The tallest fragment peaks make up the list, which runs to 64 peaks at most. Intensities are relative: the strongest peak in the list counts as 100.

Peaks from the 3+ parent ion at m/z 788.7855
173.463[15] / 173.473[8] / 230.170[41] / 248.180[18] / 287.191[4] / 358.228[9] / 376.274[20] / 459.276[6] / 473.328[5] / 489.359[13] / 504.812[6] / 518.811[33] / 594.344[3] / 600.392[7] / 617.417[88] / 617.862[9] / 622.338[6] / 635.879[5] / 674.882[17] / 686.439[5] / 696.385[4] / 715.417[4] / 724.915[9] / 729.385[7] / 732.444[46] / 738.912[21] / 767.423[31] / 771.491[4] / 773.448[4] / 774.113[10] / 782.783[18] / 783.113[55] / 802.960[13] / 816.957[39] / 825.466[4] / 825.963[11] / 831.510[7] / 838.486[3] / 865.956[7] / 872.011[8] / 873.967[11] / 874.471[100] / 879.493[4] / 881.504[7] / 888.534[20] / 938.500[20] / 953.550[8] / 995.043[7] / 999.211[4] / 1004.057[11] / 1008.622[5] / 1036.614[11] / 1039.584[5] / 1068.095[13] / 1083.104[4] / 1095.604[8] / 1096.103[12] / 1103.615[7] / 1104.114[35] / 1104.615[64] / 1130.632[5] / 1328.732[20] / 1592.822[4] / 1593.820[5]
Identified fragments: 230.170 [intact tag]; 287.191 [b1+]; 358.228 [b2+]; 376.274 [y1+]; 459.276 [b3+]; 489.359 [y2+]; 518.811 [b6++]; 594.344 [a4+]; 600.392 [y3-NH3+]; 617.417 [y3+]; 617.862 [b8++]; 622.338 [b4+]; 674.882 [b9++]; 715.417 [y4-NH3+]; 732.444 [y4+]; 738.912 [b10++]; 767.423 [b11++]; 782.783 [p-H2O+++]; 783.113 [p-NH3+++]; 816.957 [b12++]; 831.510 [y5+]; 865.956 [b13-NH3++]; 872.011 [y12++]; 874.471 [b13++]; 888.534 [y6+]; 938.500 [b14++]; 953.550 [y13++]; 995.043 [b15++]; 1004.057 [y14++]; 1008.622 [a6+]; 1036.614 [b6+]; 1039.584 [y15++]; 1130.632 [y8+]; 1328.732 [y10+]
ID: [TMT6plex]-GATYGK[TMT6plex]PTNQGVN[Deamidated]QLK[TMT6plex] 0.99
PTMs: a TMT 6/10/11-plex tag on the N-terminus, a TMT 6/10/11-plex tag on K6, deamidation on N13 and a TMT 6/10/11-plex tag on K16
Chemical formula: C96[13C]12H177N24[15N]3O31
Calculated monoisotopic mass: 2363.3417 Da
Share of listed intensity explained: 69%
Bond coverage: 13 of 15
Protein match: Ribosomal protein L15 (CTHT_0002100, G0RZ88)
Protein positions: 78-93
Organism: Chaetomium thermophilum

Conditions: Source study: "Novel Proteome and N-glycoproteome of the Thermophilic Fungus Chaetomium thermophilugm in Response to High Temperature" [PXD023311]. The material is from Thermochaetoides thermophila. Experimental condition: strain: CGMCC 3.17990; material: mycelium; medium: CCM medium; time: 3 days growth; temperature: 30, 50 and 55 °C mixed in one TMT set; fraction: 12. The protease used was trypsin. Instrument = Q Exactive Plus; fragmentation = HCD.